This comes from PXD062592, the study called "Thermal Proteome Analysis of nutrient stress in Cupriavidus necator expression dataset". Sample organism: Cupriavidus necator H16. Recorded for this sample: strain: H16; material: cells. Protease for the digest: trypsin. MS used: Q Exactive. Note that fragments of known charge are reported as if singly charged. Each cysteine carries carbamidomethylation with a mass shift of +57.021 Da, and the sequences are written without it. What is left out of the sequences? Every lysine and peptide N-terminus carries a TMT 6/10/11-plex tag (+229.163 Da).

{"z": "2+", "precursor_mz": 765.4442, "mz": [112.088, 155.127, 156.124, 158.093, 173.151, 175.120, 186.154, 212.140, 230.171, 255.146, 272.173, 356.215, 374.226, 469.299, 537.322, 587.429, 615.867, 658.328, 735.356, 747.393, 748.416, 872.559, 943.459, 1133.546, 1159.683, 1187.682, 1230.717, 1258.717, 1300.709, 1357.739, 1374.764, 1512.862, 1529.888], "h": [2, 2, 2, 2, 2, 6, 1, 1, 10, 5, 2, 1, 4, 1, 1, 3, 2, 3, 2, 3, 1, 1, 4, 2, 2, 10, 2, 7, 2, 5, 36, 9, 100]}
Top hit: KGVENSNAPR (99%)
PTMs: only the fixed ones
Precursor error: +0.7 ppm
Intensity explained: 67%
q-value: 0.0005
From protein: Pyruvate dehydrogenase E1 component (pdhA, Q59097)
Residues: 724-733
Taxon: Cupriavidus necator
Precursor neutral mass: 1528.874 Da
Residues the ladder does not order: G2-E4, N5-S6
Matched peaks: imm. R-NH3 at 112.09, y1-NH3 at 158.09, y1 at 175.12, whole tag at 230.17, y2-NH3 at 255.15, y2 at 272.17, b6 2+ at 537.32, b1 at 587.43, y6 at 658.33, b4 at 872.56, y9 at 943.46, a7 at 1159.68, b7 at 1187.68, a8 at 1230.72, b8 at 1258.72, p at 1529.89